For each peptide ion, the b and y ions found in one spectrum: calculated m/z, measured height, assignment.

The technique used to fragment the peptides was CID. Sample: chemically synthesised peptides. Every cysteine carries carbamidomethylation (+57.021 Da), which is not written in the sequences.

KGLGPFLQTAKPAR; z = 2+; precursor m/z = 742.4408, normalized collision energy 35
246.156 1 y2
299.208 3 b3
343.209 35 y3
356.229 8 b4
357.221 1 b7(2+)
386.227 1 y7(2+)
421.250 2 b8(2+)
442.769 4 y8(2+)
453.282 3 b5
471.304 16 y4
507.293 1 b10(2+)
516.303 2 y9(2+)
542.341 15 y5
564.830 23 y10(2+)
571.340 3 b11(2+)
593.341 39 y11(2+)
600.350 8 b6
619.866 4 b12(2+)
643.389 32 y6
649.883 29 y12(2+)
655.385 5 b13(2+)
678.393 100 y13(2+)
713.434 18 b7
771.447 42 y7
841.493 8 b8
884.531 26 y8
942.541 6 b9
1013.578 16 b10
1031.600 8 y9
1128.652 38 y10
1141.673 27 b11
1185.674 30 y11
1238.726 1 b12
1298.758 4 y12
1309.763 9 b13
1355.779 11 y13

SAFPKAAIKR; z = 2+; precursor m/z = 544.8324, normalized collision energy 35
159.076 1 b2
175.119 23 y1
266.150 1 b5(2+)
301.668 1 b6(2+)
303.214 4 y2
306.145 4 b3
337.187 1 b7(2+)
343.737 19 y6(2+)
392.264 100 y7(2+)
393.729 1 b8(2+)
403.198 7 b4
416.298 7 y3
457.777 5 b9(2+)
465.798 72 y8(2+)
487.335 23 y4
501.316 35 y9(2+)
531.293 15 b5
558.372 30 y5
602.330 13 b6
673.367 5 b7
686.467 16 y6
783.520 65 y7
786.451 7 b8
914.546 13 b9
930.588 3 y8
1001.625 1 y9

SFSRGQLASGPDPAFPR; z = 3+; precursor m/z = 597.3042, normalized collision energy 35
175.119 3 y1
235.108 5 b2
268.135 24 b5(2+)
272.172 35 y2
294.169 23 y5(2+)
322.140 6 b3
332.164 3 b6(2+)
351.682 4 y6(2+)
388.706 5 b7(2+)
400.208 100 y7(2+)
419.240 20 y3
424.225 36 b8(2+)
428.719 73 y8(2+)
467.741 27 b9(2+)
472.235 52 y9(2+)
478.241 20 b4
490.277 18 y4
496.251 80 b10(2+)
535.262 10 b5
564.296 11 y11(2+)
587.330 86 y5
602.291 1 b12(2+)
628.325 1 y12(2+)
656.836 20 y13(2+)
663.321 14 b6
686.336 13 b14(2+)
702.357 11 y6
759.870 62 b15(2+)
776.405 20 b7
778.402 24 y15(2+)
799.410 95 y7
808.397 8 b16(2+)
847.442 57 b8
851.937 2 y16(2+)
856.431 21 y8
934.474 34 b9
943.463 36 y9
991.496 43 b10
1014.500 4 y10
1203.575 5 b12
1300.628 1 b13

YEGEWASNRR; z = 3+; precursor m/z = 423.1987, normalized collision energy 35
166.114 1 y2(2+)
175.119 1 y1
223.135 1 y3(2+)
293.113 20 b2
302.170 3 y5(2+)
331.220 1 y2
350.135 1 b3
395.209 8 y6(2+)
445.263 1 y3
459.731 2 y7(2+)
479.177 1 b4
488.241 100 y8(2+)
532.295 1 y4
547.239 1 b9(2+)
552.763 18 y9(2+)
603.332 1 y5
665.257 1 b5
736.294 1 b6
789.411 1 y6

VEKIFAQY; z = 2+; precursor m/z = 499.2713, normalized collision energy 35
182.081 42 y1
229.118 35 b2
309.186 1 b5(2+)
310.140 18 y2
344.705 2 b6(2+)
357.213 13 b3
381.177 30 y3
408.734 64 b7(2+)
449.737 1 y7(2+)
470.297 30 b4
528.245 21 y4
617.366 58 b5
641.329 24 y5
688.403 35 b6
769.424 94 y6
816.461 100 b7
898.467 12 y7

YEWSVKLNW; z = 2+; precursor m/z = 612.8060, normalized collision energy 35
205.097 7 y1
293.113 47 b2
319.140 6 y2
397.198 1 b6(2+)
432.224 4 y3
453.740 1 b7(2+)
466.753 17 y7(2+)
479.193 16 b3
510.761 5 b8(2+)
531.274 2 y8(2+)
560.319 31 y4
566.225 9 b4
659.388 15 y5
665.293 9 b5
746.420 40 y6
793.388 3 b6
906.472 11 b7
932.499 100 y7
1020.515 30 b8
1061.542 2 y8

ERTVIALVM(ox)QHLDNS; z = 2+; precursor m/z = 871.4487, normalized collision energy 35
286.151 3 b2
387.199 2 b3
392.240 1 b7(2+)
430.682 3 y7(2+)
448.204 3 y4
480.216 5 y8(2+)
486.267 7 b4
515.292 3 b9(2+)
572.277 4 y10(2+)
579.321 4 b10(2+)
585.263 16 y5
599.351 22 b5
647.850 40 b11(2+)
670.388 20 b6
678.353 8 y12(2+)
704.392 32 b12(2+)
713.321 8 y6
761.906 55 b13(2+)
783.472 37 b7
806.927 17 y14(2+)
818.927 100 b14(2+)
860.357 14 y7
882.541 35 b8
959.425 17 y8
1029.576 16 b9
1072.509 10 y9
1143.546 19 y10
1157.635 22 b10
1256.630 5 y11
1294.694 11 b11
1355.699 2 y12
1407.778 1 b12
1456.746 3 y13
1522.805 1 b13
1636.848 1 b14